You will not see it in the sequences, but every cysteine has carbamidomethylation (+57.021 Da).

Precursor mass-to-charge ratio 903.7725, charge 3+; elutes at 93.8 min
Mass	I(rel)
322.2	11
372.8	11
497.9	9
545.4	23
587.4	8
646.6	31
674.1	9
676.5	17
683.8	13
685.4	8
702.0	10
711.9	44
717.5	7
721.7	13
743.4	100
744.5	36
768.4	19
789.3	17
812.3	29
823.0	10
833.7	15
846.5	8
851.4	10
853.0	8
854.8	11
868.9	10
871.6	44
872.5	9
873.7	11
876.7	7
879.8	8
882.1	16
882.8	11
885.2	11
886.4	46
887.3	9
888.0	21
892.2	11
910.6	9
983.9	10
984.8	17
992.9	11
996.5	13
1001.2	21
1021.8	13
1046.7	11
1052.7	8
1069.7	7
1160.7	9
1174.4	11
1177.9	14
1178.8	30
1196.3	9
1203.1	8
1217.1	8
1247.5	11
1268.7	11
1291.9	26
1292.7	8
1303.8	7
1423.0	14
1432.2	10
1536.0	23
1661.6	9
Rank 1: [Gln->pyro-Glu]-QLGMDHALEEALMLSSEQPPLNFR (fairly confident)
Modified residues: cyclisation to pyroglutamate on the N-terminus | Chemical formula: C118H185N31O38S2 | Error: +0.7 ppm | Explained intensity: 27% | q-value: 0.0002 | Species: Trypanosoma brucei
Ions assigned:
m/z 646.6: y5
m/z 871.6: y7
m/z 1178.8: b11
m/z 1291.9: b12
m/z 1423.0: b13
m/z 711.9: b13 2+
m/z 1536.0: b14
m/z 812.3: b15 2+
m/z 1069.7: y9-H2O
m/z 1160.7: b11-H2O
m/z 872.5: y7 iso1
m/z 1292.7: b12 iso1

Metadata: The biological source of the sample is Trypanosoma brucei brucei TREU927. Sample details: strain: TREU927; material: affinity-purified mitoribosomal small subunit assembly intermediate. Enzyme: trypsin. Source instrument: LTQ Orbitrap Elite. Fragment masses are of low resolution, good to about 0.5 m/z.